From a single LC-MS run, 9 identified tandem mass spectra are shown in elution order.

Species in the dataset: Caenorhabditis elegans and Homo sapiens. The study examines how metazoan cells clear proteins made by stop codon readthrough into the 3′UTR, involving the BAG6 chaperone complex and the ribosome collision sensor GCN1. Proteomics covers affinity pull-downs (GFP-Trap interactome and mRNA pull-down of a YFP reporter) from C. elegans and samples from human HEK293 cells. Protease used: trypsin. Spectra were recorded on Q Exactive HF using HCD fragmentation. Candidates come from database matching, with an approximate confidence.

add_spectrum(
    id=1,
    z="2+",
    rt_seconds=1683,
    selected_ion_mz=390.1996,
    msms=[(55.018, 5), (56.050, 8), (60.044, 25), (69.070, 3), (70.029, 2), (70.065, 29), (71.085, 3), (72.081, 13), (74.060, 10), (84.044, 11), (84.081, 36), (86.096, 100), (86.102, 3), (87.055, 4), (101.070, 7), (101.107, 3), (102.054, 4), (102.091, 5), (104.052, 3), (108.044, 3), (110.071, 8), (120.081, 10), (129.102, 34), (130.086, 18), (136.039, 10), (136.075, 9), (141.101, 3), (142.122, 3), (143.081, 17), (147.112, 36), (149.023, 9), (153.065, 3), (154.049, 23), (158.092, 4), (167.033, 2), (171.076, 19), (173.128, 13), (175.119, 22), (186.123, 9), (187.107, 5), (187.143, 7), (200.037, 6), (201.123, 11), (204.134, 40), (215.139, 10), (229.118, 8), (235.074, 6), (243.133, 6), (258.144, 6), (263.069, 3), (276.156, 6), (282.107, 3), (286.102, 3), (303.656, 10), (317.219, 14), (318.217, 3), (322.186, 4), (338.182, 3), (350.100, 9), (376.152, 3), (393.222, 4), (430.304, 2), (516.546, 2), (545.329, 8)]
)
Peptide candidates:
1) SM(+15.99)DLLGK: confident, 99%
Monoisotopic mass: 778.3895 Da
Observed mass: 778.385 Da
Interpreted peaks:
147.11  y1
204.13  y2
317.22  y3
430.30  y4
545.33  y5
235.07  b2
350.10  b3
129.10  y1-H2O
130.09  y1-NH3
186.12  y2-H2O
187.11  y2-NH3
171.08  b2-CH4SO
286.10  b3-CH4SO
60.04  a1
376.15  int(M(+15.99)DL)
84.08  immonium K-NH3
86.10  immonium L/I
101.11  immonium K
104.05  immonium M

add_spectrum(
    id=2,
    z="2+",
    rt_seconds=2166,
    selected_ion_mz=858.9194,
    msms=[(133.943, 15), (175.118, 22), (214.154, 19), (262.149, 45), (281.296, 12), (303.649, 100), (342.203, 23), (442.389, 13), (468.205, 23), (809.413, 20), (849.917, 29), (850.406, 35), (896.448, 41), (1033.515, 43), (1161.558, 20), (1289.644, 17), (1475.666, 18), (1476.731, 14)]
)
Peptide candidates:
1) QLDAGAQHSTMTSTLR: fairly confident, 90%
Monoisotopic mass: 1715.8261 Da
Observed mass: 1715.824 Da
Interpreted peaks:
175.12  y1
809.41  y7
896.45  y8
1033.52  y9
1161.56  y10
1289.64  y12
1475.67  y14
468.21  b5-NH3
214.15  a2
849.92  parent-H2O++
850.41  parent-NH3++

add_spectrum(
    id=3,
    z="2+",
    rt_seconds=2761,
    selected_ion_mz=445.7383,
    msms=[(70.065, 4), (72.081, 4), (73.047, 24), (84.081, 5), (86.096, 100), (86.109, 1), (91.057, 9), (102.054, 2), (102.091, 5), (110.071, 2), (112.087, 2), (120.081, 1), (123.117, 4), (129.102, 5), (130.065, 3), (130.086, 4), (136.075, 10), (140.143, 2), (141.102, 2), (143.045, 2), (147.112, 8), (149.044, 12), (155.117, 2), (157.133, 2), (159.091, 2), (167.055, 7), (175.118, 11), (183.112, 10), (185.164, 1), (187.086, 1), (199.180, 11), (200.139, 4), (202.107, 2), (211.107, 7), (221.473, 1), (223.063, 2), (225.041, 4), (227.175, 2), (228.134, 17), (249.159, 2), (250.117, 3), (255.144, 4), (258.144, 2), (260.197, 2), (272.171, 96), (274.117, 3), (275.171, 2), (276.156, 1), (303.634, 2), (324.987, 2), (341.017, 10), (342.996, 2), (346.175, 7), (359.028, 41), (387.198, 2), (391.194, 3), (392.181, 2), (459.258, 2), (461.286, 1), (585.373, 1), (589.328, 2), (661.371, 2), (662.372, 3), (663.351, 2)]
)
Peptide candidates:
1) LNYLDPR: fairly confident, 90%
Monoisotopic mass: 889.4658 Da
Observed mass: 889.462 Da
Interpreted peaks:
175.12  y1
272.17  y2
387.20  y3
663.35  y5
228.13  b2
391.19  b3
255.14  y2-NH3
211.11  b2-NH3
200.14  a2
392.18  int(YLD)
70.07  immonium P
86.10  immonium L/I
112.09  immonium R-NH3
136.08  immonium Y

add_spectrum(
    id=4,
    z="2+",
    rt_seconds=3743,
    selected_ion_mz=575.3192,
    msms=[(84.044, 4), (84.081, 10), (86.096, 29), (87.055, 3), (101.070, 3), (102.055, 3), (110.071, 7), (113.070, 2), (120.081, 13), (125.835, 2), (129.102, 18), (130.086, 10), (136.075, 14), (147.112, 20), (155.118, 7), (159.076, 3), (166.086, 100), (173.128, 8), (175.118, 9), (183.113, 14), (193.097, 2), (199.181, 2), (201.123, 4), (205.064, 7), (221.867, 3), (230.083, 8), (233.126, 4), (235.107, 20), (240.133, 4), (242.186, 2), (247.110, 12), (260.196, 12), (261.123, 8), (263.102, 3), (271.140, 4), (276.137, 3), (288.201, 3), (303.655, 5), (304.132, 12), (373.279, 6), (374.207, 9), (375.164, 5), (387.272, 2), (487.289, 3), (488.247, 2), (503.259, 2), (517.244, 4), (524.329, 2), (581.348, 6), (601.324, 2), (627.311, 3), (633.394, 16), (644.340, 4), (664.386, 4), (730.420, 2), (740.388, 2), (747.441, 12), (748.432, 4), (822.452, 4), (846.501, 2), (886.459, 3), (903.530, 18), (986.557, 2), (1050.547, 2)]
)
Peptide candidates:
1) VM(+15.99)GVNPYILK: confident, 99%
Monoisotopic mass: 1148.6264 Da
Observed mass: 1148.624 Da
Interpreted peaks:
147.11  y1
260.20  y2
373.28  y3
633.39  y5
747.44  y6
846.50  y7
903.53  y8
1050.55  y9
247.11  b2
304.13  b3
517.24  b5
129.10  y1-H2O
130.09  y1-NH3
242.19  y2-H2O
730.42  y6-NH3
986.56  y9-CH4SO
183.11  b2-CH4SO
240.13  b3-CH4SO
276.14  a3
271.14  int(GVN)
374.21  int(PYI)
375.16  int(NPY)
487.29  int(PYIL)
488.25  int(NPYI)
84.08  immonium K-NH3
86.10  immonium L/I
87.06  immonium N
136.08  immonium Y

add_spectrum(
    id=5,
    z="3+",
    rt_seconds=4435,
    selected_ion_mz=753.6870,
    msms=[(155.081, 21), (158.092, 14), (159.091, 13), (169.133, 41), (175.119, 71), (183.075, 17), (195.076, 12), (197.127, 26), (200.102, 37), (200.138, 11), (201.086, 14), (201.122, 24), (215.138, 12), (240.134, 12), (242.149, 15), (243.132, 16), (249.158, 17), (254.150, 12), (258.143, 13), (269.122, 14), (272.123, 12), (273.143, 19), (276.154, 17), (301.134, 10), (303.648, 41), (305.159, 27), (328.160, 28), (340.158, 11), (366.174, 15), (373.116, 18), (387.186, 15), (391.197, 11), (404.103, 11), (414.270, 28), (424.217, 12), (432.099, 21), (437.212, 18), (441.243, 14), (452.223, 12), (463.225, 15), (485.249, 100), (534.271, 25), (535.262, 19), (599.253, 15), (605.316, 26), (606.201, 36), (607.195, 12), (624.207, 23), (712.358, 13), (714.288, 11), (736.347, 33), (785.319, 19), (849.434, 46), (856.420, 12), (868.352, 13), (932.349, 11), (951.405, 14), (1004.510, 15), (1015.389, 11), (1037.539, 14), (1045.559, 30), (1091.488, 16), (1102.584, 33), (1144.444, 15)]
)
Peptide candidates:
1) QM(+15.99)NM(+15.99)SPPPGNAGPVIMSIEEK: fairly confident, 90%
Monoisotopic mass: 2258.0381 Da
Observed mass: 2258.039 Da
Interpreted peaks:
276.15  y2
605.32  y5
736.35  y6
849.43  y7
1045.56  y9
1102.58  y10
624.21  b5
258.14  y2-H2O
387.19  y3-H2O
712.36  y14-H2O++
373.12  b3-NH3
606.20  b5-H2O
607.20  b5-NH3
254.15  int(GPV)
269.12  int(PGN)
340.16  int(PGNA)
366.17  int(PPGN)
437.21  int(PPGNA)
463.23  int(PPPGN)

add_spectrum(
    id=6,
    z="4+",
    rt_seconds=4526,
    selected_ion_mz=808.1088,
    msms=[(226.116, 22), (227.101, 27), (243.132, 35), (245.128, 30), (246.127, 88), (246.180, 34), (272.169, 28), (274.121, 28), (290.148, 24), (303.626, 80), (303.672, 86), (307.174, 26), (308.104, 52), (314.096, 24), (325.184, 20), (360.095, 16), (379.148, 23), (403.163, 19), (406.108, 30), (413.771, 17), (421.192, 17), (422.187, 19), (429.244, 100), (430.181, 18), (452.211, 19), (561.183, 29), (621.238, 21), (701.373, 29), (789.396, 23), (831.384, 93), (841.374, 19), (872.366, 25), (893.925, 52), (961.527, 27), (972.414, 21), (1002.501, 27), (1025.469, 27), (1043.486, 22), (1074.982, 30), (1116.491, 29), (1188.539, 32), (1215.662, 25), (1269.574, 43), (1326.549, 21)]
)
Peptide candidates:
1) AAFC(+57.02)LEELM(+15.99)M(+15.99)TNPHNHLYC(+57.02)QQYAEVK: fairly confident, 90%
Monoisotopic mass: 3228.4137 Da
Observed mass: 3228.406 Da
Interpreted peaks:
246.18  y2
1025.47  y8
1188.54  y9
893.93  y14++
1074.98  y17++
1269.57  y20++
290.15  b3

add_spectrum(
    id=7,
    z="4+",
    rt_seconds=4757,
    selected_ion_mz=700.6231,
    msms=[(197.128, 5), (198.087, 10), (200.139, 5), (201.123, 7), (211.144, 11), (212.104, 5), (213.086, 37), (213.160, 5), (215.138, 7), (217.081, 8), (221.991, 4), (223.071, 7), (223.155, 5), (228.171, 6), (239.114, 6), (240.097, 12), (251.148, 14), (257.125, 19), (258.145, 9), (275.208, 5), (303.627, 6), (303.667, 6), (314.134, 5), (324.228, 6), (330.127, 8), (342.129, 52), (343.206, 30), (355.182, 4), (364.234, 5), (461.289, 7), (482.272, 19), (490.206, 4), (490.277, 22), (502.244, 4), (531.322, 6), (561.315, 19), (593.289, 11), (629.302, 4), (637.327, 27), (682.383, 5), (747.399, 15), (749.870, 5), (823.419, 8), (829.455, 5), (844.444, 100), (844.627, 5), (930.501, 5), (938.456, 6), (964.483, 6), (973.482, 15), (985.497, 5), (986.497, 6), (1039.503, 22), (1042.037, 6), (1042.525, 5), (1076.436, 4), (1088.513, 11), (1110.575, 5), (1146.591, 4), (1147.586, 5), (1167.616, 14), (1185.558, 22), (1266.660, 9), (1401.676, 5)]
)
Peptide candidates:
1) NAAPILHLSGMDVTIVKTDYEGQAKK: fairly confident, 90%
Monoisotopic mass: 2798.4637 Da
Observed mass: 2798.463 Da
Interpreted peaks:
275.21  y2
531.32  y5
823.42  y7
938.46  y8
1039.50  y9
1167.62  y10
1266.66  y11
985.50  y18++
1042.04  y19++
1110.58  y20++
257.13  b3
239.11  b3-H2O
240.10  b3-NH3
Probable second peptide in the scan: DTPDEPWAFPAR/2 at m/z 701.32, with b2 217.08, b3 314.13, y3 343.21, y4 490.28, y5 561.32, y7 844.44, y8 973.48, y9 1088.51

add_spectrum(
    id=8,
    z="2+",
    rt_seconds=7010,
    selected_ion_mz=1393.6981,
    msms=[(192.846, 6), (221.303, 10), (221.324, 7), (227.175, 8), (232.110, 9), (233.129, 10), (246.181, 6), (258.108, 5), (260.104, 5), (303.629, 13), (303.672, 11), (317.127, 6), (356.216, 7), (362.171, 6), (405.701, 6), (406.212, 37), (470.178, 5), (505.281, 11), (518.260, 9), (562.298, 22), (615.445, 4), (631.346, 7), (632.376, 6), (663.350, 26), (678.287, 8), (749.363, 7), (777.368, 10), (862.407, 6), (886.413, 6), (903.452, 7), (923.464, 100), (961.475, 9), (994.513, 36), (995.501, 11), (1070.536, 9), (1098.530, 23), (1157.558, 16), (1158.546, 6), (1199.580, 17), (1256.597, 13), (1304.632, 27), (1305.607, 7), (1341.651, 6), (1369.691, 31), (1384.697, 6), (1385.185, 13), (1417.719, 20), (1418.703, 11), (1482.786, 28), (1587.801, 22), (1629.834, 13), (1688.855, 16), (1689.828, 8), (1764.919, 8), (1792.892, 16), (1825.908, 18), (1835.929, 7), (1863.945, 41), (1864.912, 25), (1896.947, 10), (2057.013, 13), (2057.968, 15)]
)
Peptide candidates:
1) LLEQFVC(+57.02)AHTGIIFYAPYTGVC(+57.02)VK: confident, 99%
Monoisotopic mass: 2785.3972 Da
Observed mass: 2785.382 Da
Interpreted peaks:
246.18  y2
406.21  y3
505.28  y4
562.30  y5
663.35  y6
923.46  y8
994.51  y9
1157.56  y10
1304.63  y11
1417.72  y12
1587.80  y14
1688.86  y15
1825.91  y16
1896.95  y17
2057.01  y18
227.18  b2
356.22  b3
631.35  b5
961.48  b8
1098.53  b9
1199.58  b10
1256.60  b11
1369.69  b12
1482.79  b13
1629.83  b14
1792.89  b15
1863.95  b16
1070.54  a9
1764.92  a15
1384.70  parent-H2O++
1385.19  parent-NH3++
232.11  int(VC(+57.02)-CO)
258.11  int(EQ)
260.10  int(VC(+57.02))
317.13  int(GVC(+57.02))
362.17  int(PYT)
470.18  int(C(+57.02)AHT)
518.26  int(LEQF)
678.29  int(PYTGVC(+57.02))

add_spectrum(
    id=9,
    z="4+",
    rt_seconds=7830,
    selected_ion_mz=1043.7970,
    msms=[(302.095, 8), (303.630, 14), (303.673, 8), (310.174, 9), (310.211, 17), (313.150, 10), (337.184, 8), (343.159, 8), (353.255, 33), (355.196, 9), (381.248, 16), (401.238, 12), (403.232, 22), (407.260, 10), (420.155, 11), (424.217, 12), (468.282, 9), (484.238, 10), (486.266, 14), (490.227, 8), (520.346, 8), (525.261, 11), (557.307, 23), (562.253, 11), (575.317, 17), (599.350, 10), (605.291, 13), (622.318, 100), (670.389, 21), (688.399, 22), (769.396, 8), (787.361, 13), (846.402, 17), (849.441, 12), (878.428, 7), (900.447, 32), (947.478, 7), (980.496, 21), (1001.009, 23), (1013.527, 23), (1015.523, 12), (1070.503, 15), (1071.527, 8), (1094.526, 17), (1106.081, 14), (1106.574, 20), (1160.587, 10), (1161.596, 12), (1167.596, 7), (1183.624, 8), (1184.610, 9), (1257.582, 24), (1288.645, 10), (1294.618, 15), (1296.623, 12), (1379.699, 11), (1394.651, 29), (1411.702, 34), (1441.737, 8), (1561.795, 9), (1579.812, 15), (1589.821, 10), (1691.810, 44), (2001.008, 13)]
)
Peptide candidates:
1) LPGISETAMIFAGVDVTKEPIPVIPTVHYNM(+15.99)GGVPTNYK: fairly confident, 90%
Monoisotopic mass: 4171.1374 Da
Observed mass: 4171.159 Da
Interpreted peaks:
310.17  y2
424.22  y3
525.26  y4
622.32  y5
381.25  b4
468.28  b5
769.40  b8
900.45  b9
1013.53  b10
1160.59  b11
1288.65  b13
980.50  b19++
1183.62  b23++
605.29  y5-NH3
353.26  a4
310.21  int(IPV)
313.15  int(PTN)
337.18  int(KEP-H2O)
343.16  int(AGVD)
355.20  int(KEP)
407.26  int(PIPV)
484.24  int(PGISE)
520.35  int(PIPVI)
1161.60  b11 isotope